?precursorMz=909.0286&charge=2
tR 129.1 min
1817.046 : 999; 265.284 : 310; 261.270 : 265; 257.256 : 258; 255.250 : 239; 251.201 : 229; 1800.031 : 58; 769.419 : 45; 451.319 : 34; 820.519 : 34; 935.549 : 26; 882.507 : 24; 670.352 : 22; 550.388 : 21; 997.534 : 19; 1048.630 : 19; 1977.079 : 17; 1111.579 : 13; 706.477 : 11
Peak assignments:
451.32 y1
550.39 y2
706.48 y4
820.52 y5
935.55 y6
1048.63 y7
670.35 b3
769.42 b4
882.51 b5
997.53 b6
1111.58 b7
1817.05 precursor
Peptide candidates:
1. (+304.21)-FSMVIDNGVVK(+304.21) [0.90]
Formula: C70[13C]14H139N15[15N]4O22S; Monoisotopic mass: 1816.0414 Da; Bond coverage: 7 of 10; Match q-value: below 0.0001

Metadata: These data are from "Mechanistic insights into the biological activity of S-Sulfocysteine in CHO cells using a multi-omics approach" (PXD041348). Taxon: Cricetulus griseus. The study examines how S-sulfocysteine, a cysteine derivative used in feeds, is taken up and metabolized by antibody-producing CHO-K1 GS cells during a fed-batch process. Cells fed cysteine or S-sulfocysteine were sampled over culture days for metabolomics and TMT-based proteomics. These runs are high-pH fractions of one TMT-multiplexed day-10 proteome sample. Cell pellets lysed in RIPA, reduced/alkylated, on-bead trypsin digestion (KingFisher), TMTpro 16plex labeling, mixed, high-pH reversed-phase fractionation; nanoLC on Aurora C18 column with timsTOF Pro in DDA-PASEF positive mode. Sample details: run type: fraction series; strain: CHO-K1 GS; material: cells; extract: tryptic peptides, high pH reversed-phase fraction; fraction: fraction 4. enzyme=trypsin. Instrument used: timsTOF Pro.